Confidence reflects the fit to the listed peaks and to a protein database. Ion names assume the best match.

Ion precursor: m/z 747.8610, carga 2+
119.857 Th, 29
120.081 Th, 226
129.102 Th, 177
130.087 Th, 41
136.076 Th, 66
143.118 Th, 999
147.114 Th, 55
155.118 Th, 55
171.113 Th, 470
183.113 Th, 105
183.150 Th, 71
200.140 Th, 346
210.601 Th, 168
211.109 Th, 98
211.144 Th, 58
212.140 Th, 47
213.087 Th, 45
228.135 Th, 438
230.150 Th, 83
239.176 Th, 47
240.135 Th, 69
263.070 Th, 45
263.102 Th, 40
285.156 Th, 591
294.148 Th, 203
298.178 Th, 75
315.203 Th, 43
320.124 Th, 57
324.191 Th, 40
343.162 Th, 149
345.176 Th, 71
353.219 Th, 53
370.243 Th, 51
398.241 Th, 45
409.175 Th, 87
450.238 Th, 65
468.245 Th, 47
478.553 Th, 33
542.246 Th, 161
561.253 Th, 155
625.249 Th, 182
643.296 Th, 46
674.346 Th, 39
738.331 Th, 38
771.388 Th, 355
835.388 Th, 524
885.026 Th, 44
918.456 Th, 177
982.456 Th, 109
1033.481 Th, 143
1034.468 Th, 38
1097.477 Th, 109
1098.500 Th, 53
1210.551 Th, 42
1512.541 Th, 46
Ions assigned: 143.118 [a2] | 285.156 [b3] | 835.388 [y7] | 171.113 [b2] | 228.135 [int(LN)] | 771.388 [y7-CH4SO] | 200.140 [int(LN-CO)] | 120.081 [Imm-F] | 294.148 [y2] | 625.249 [y5] | 918.456 [y8-CH4SO] | 129.102 [y1-H2O] | 542.246 [int(PLSED)] | 561.253 [y5-CH4SO] | 343.162 [int(NLD)] | 1033.481 [y9-CH4SO] | 1097.477 [y9] | 982.456 [y8] | 409.175 [y3] | 230.150 [y2-CH4SO] | 298.178 [int(PLS)] | 183.150 [int(PL-CO)] | 345.176 [y3-CH4SO] | 211.144 [int(PL)] | 147.114 [y1] | 370.243 [a4] | 398.241 [b4] | 263.070 [int(DM(+15.99))] | 130.087 [y1-NH3] | 263.102 [int(DF)] | 738.331 [y6]
Possible identities:
1. GLNLDFPLSEDM(+15.99)K 99%
Mods: oxidation on M12
Formula: C65H103N15O23S
Mass error: +0.2 ppm
Share of listed intensity explained: 82%
Cleavages seen: 10 of 12
Protein: ABC-type transporter, periplasmic component: PAAT family (H16_A0472, Q0KEE9)
Protein positions: 275-287
Organism: Cupriavidus necator

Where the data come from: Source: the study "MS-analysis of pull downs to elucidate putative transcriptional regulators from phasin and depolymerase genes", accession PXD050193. The analysed material came from Cupriavidus necator H16. Conditions of this sample: strain: Re2058/pCB113 (derived from H16); material: promoter pull-down eluate from crude protein extract; medium: mineral salts medium with canola oil and urea; treatment: promoter DNA pull-down. Peptides were generated by digestion with trypsin. Data acquired on Q Exactive HF. Multiply charged fragments may be listed at their singly charged m/z, since the data were charge-deconvoluted.